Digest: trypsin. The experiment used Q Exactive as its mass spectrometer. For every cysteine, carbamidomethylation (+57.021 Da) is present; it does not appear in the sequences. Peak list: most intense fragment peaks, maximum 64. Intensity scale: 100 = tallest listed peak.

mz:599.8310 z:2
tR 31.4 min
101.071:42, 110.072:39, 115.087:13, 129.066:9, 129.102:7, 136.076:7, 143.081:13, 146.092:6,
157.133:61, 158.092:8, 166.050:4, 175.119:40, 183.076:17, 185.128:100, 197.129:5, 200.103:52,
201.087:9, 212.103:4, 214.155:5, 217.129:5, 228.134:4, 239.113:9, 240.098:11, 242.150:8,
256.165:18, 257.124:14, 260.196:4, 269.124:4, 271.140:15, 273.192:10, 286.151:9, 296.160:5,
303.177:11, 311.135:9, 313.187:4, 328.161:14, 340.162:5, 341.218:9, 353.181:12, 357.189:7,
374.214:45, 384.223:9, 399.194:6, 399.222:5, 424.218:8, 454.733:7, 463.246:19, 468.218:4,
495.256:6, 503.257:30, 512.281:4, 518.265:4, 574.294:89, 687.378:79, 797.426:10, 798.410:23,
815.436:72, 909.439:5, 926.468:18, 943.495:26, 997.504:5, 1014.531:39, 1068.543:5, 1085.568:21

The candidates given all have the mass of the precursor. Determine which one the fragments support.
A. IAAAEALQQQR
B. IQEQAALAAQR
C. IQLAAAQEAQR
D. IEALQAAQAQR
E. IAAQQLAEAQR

Option E. Number of matched b and y ions: 7 for A, 5 for B, 6 for C, 4 for D and 14 for E.

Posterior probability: 0.99
Fragment annotation: 175.119 y1, 303.177 y2, 374.214 y3, 503.257 y4, 574.294 y5, 687.378 y6, 815.436 y7, 943.495 y8, 1014.531 y9, 1085.568 y10, 185.128 b2, 256.165 b3, 384.223 b4, 512.281 b5, 158.092 y1-NH3, 286.151 y2-NH3, 357.189 y3-NH3, 797.426 y7-H2O, 798.410 y7-NH3, 926.468 y8-NH3, 463.246 y8-H2O^2+, 997.504 y9-NH3, 1068.543 y10-NH3, 495.256 b5-NH3, 157.133 a2, 115.087 AA-CO internal, 143.081 AA internal, 183.076 AE-H2O internal, 200.103 AQ internal, 201.087 AE internal, 214.155 QL-CO internal, 242.150 QL internal, 257.124 QQ internal, 271.140 AAQ internal, 313.187 QLA internal, 328.161 AQQ internal, 101.071 imm Q